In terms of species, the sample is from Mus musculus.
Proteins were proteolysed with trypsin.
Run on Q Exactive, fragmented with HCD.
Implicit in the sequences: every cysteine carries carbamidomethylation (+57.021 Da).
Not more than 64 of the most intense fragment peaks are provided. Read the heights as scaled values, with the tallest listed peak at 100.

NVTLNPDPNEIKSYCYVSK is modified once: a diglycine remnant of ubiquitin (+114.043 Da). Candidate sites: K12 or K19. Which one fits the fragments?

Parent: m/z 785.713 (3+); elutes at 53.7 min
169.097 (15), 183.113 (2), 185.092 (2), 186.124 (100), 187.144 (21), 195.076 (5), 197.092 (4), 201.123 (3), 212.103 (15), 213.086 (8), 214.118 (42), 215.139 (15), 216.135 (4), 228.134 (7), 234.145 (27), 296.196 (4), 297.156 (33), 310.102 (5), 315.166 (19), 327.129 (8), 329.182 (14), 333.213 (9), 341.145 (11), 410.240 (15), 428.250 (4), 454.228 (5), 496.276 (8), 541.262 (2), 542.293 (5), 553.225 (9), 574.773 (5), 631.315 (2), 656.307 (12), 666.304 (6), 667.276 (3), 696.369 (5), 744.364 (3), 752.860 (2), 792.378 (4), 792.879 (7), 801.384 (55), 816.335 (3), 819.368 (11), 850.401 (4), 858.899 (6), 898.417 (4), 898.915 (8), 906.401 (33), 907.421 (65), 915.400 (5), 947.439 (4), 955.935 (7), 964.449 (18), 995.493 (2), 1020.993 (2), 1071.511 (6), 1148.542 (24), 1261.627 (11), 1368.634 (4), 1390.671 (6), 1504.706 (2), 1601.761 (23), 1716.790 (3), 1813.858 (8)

NVTLNPDPNEIK(gg)SYCYVSK, modified at K12. When tested against y2 at 234.145, y5 at 656.307 and y7 at 906.401, the placement at K12 holds and the placement at K19 does not.

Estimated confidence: secure
Peak assignments:
- 186.124: a2
- 907.421: y14++
- 801.384: y12++
- 214.118: b2
- 297.156: b3-H2O
- 906.401: y7
- 234.145: y2
- 1148.542: y8
- 1601.761: y12
- 187.144: internal TL-CO
- 315.166: b3
- 964.449: y15++
- 215.139: internal TL
- 212.103: internal NP
- 410.240: b4-H2O
- 329.182: internal TLN
- 656.307: y5
- 819.368: y6
- 1261.627: y9
- 341.145: internal PNE
- 333.213: y3
- 553.225: internal PDPNE
- 898.915: y14-NH3++
- 496.276: y4
- 327.129: internal NPD
- 213.086: internal PD
- 228.134: internal LN
- 955.935: y15-NH3++
- 792.879: y12-NH3++
- 1071.511: y17++
- 666.304: internal PDPNEI
- 858.899: y13++
- 1390.671: y10
- 696.369: internal PNEIK(gg)
- 454.228: internal PNEI
- 542.293: b5
- 574.773: y8++
- 898.417: y14-H2O++
- 197.092: b2-NH3
- 428.250: b4
- 792.378: y12-H2O++
- 216.135: y2-H2O
- 1716.790: y13
- 201.123: internal VT
- 185.092: internal PD-CO
- 183.113: internal VT-H2O
- 752.860: y11++
- 1504.706: y11
- 1020.993: y16++
- 631.315: y9++